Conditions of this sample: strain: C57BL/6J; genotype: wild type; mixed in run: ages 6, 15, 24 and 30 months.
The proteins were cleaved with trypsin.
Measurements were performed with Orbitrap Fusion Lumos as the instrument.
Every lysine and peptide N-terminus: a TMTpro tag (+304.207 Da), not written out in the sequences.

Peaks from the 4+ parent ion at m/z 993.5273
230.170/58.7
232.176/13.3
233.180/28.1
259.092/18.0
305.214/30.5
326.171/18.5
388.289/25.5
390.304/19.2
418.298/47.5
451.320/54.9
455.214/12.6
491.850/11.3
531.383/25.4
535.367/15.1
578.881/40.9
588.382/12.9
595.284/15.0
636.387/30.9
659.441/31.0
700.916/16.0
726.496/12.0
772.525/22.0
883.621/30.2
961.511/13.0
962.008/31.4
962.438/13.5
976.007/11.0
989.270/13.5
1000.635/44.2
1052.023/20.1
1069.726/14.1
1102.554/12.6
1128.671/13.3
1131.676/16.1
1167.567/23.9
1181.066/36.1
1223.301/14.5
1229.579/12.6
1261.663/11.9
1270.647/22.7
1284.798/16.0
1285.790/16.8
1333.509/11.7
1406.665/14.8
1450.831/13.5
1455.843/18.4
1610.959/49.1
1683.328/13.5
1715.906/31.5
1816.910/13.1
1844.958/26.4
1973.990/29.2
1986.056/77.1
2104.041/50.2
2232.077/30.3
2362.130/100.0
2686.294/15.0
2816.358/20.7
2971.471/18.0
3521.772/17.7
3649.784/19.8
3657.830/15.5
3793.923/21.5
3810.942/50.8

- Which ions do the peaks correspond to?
  - 451.32: y1 +K
- 883.62: y2 +K
- 491.85: y3^2 +V
- 1069.73: y4 +S
- 535.37: y4^2
- 1285.79: y6 +ES
- 700.92: y7^2 +D
- 1610.96: y9 +PL
- 2971.47: y20
- 418.30: b1 +L
- 531.38: b2 +L
- 659.44: b3 +Q
- 772.53: b4 +I
- 1000.64: b6 +ID
- 636.39: b8^2 +RD
- 1715.91: b12
- 1844.96: b13 +E
- 1973.99: b14 +E
- 1052.02: b15^2 +E
- 2232.08: b16 +E
- 1181.07: b17^2 +E
- 2686.29: b20 +PLD
- 390.30: a1
- 989.27: prec-NH3^4
- 1986.06: prec^2
- 259.09: int EE
- 326.17: int PLD
- 455.21: int EPLD
- 305.21: cleaved tag

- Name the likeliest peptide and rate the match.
  LLQIIDRDGEEEEEEEEPLDESSVKK (confidence 99%)

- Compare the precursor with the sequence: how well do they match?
  The error is +1.8 ppm relative to the theoretical m/z of 993.5255.

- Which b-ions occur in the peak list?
  b1, b2, b3, b4, b6, b8, b12, b13, b14, b15, b16, b17 and b20.

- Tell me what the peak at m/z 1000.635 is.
  The identity of the m/z 1000.635 peak is b6: the first 6 residues (LLQIID), charge 1+.

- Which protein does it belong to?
  Beta-catenin-like protein 1 (Ctnnbl1, Q9CWL8), residues 59 to 84.